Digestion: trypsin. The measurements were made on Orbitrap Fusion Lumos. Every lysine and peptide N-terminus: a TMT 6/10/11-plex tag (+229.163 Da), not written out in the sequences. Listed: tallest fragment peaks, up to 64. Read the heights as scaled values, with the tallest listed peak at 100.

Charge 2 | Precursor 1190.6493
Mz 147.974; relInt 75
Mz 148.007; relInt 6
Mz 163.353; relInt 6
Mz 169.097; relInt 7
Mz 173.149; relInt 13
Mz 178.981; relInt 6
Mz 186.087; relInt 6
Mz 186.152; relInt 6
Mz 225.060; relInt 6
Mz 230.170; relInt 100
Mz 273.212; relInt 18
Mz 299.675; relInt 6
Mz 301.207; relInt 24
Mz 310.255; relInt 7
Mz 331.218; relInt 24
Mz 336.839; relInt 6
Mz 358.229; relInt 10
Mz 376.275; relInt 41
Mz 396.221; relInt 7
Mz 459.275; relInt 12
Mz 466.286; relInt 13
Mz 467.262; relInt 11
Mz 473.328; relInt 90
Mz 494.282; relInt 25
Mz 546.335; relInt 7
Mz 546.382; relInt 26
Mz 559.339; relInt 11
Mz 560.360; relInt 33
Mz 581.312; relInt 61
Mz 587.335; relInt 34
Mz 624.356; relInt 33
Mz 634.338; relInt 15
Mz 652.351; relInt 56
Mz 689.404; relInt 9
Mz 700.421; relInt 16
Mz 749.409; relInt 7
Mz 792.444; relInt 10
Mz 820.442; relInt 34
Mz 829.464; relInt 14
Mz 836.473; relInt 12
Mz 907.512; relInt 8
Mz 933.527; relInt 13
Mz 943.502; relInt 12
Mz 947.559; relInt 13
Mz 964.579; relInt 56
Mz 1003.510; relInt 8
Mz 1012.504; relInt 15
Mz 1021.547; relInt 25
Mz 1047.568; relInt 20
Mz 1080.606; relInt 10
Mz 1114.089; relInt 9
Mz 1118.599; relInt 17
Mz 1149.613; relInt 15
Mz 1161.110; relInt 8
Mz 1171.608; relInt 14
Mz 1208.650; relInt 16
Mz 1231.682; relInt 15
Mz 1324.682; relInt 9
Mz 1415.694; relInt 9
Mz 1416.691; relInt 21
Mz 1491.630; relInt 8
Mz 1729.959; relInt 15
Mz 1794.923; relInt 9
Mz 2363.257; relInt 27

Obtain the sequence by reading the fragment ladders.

At charge 2+, a precursor m/z of 1190.6493 gives a neutral mass of 2379.284 Da.

y ions in order from the C-terminus, measured from water plus a proton (19.018):
y1 376.275: +357.257 = K(+229.16)
y2 473.328: +97.053 = P
y3 560.360: +87.032 = S
y4 689.404: +129.044 = E
y5 836.473: +147.069 = F
y6 907.512: +71.039 = A
y? 1021.547: +114.035 = maybe N, or G + G
y? 1149.613: +128.066 = Q
Remainder from the last y ion to MH+: 1230.68 = an unread stretch

From the N-terminus, the b series, with one proton (1.007) as its origin:
b1 331.218: +330.211 = T with the terminal +229.16
b2 494.282: +163.064 = Y
b3 581.312: +87.030 = S
b4 652.351: +71.039 = A
b5 749.409: +97.058 = P
b6 820.442: +71.033 = A
b7 933.527: +113.085 = L/I
b8 1047.568: +114.041 = N
b9 1118.599: +71.031 = A
b10 1231.682: +113.083 = L/I

The steps fix TYSAPALNALQ[gap 114.035]AFESPK, where a mass stands for residues that they leave open. Read L as L or I.

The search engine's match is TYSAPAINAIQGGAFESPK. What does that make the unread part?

GG weighs 114.043, for the gap of 114.035.
Whole peptide: calculated 2379.284 Da, measured 2379.284.

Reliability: firm, 99%
Explained peaks: 169.097 int. AP | 186.087 int. NA | 230.170 tag ion | 331.218 b1 | 376.275 y1 | 466.286 a2 | 467.262 int. PAINA | 473.328 y2 | 494.282 b2 | 560.360 y3 | 581.312 b3 | 624.356 a4 | 634.338 b4-H2O | 652.351 b4 | 689.404 y4 | 749.409 b5 | 792.444 a6 | 820.442 b6 | 836.473 y5 | 907.512 y6 | 933.527 b7 | 1021.547 y8 | 1047.568 b8 | 1118.599 b9 | 1149.613 y9 | 1231.682 b10